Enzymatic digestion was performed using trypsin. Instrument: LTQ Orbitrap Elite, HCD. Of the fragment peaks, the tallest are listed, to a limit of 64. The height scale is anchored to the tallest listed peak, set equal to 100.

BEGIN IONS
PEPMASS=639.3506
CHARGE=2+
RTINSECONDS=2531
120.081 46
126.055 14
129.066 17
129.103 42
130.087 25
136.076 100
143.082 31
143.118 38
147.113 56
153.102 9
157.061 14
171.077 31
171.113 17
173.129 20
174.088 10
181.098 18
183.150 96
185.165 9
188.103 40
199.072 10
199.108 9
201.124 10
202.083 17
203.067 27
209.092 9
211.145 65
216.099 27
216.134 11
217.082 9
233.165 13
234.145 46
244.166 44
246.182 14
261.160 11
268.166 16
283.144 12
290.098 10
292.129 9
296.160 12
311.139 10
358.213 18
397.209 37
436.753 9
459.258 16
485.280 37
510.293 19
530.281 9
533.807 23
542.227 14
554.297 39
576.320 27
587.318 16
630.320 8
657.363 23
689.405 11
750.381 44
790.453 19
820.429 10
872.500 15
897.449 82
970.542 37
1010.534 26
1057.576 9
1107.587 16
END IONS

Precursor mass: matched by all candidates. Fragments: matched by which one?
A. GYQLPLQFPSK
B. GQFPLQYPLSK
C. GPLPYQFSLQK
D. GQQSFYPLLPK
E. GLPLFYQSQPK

Candidate E, GLPLFYQSQPK. Count the b and y ions that match: 2 for A, 2 for B, 3 for C, 2 for D and 11 for E.

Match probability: 0.99
Explained peaks:
imm(Y): 136.08
y7: 897.45
y1: 147.11
imm(F): 120.08
y6: 750.38
y2: 244.17
y1-H2O: 129.10
y9^2: 554.30
a2: 143.12
y8: 1010.53
y1-NH3: 130.09
int PLF: 358.21
b2: 171.11
y4: 459.26
b3: 268.17
y5: 587.32
y9: 1107.59
b2-H2O: 153.10